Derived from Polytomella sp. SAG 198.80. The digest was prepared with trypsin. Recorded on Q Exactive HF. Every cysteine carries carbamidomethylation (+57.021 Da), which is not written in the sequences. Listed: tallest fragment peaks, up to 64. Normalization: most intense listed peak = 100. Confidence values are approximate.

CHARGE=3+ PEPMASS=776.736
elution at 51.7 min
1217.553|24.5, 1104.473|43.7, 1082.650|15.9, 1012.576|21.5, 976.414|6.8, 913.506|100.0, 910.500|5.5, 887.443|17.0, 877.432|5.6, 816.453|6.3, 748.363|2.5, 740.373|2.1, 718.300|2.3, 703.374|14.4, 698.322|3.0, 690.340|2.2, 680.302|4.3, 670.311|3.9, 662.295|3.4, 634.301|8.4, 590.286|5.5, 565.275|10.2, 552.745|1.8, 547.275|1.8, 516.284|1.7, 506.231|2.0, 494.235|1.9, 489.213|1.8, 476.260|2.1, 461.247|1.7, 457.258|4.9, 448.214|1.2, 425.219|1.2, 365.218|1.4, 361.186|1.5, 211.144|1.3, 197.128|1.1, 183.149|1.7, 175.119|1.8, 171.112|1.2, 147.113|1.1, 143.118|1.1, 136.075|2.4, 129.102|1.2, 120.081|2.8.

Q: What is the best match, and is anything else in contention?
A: GLEGHGFYDQLVVPIIENTAR
Conf.: 99%

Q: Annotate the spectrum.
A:
  120.081 immonium F
  136.075 immonium Y
  143.118 a(2)
  171.112 b(2)
  175.119 y(1)
  183.149 int PI-CO
  197.128 int VP
  211.144 int PI
  457.258 y(8)++
  461.247 y(4)
  494.235 b(5)
  552.745 b(10)++
  590.286 y(5)
  698.322 b(7)
  703.374 y(6)
  748.363 b(14)-NH3++
  816.453 y(7)
  913.506 y(8)
  976.414 b(9)
  1012.576 y(9)
  1104.473 b(10)
  1217.553 b(11)

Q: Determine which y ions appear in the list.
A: y1, y4, y5, y6, y7, y8 and y9.

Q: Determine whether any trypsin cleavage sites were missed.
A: Missed sites: 0.

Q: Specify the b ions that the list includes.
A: b2, b5, b7, b9, b10 and b11.